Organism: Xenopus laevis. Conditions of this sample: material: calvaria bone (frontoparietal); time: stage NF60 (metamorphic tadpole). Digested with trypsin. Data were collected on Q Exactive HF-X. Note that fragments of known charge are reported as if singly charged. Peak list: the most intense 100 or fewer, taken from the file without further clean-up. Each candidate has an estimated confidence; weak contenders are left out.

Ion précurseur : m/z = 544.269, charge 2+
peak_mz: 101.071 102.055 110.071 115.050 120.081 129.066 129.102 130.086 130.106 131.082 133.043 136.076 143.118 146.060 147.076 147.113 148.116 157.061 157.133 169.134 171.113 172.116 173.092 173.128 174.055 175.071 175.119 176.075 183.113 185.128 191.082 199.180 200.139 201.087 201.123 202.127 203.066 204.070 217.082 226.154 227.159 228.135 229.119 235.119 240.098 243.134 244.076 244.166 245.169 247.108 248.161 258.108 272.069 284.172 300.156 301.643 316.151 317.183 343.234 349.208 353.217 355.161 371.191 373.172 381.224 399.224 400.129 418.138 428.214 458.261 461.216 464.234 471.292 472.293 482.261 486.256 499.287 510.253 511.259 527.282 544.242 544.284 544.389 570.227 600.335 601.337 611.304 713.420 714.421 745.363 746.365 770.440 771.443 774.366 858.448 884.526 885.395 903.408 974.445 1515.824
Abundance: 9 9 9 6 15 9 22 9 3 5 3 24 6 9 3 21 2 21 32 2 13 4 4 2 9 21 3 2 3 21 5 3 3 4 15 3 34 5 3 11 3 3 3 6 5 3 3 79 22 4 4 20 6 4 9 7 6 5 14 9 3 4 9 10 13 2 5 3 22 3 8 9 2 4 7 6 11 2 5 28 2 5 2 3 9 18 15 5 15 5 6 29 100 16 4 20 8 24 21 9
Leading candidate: LAEYFDTTK
Estimated confidence: firm
Runners-up: none found
PTMs: none; Calculated mass: 1086.5233 Da; Explained intensity: 25%; Cleavages seen: 8 of 8; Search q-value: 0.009; Measured neutral mass: 1086.523 Da
Identified fragments:
157.133  a2
136.076  Y immonium
903.408  y7
129.102  y1-H2O
185.128  b2
974.445  y8
147.113  y1
774.366  y6
611.304  y5
120.081  F immonium
349.208  y3
102.055  E immonium
464.234  y4
130.086  y1-NH3
885.395  y7-H2O
248.161  y2
130.106  y1-H2O iso1
148.116  y1 iso1